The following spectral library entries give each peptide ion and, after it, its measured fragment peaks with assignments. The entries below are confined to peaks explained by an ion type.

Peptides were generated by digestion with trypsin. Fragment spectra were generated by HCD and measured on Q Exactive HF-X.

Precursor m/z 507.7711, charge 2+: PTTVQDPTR
171.115 52 a2
175.122 18 y1
181.099 15 b2-18
199.111 39 b2
282.149 31 b3-18
300.160 12 b3
373.225 100 y3
488.252 15 y4
499.255 22 prec-17^2
616.314 42 y5
642.316 10 b6
715.380 32 y6
816.432 85 y7
917.480 52 y8
Match confidence: 0.99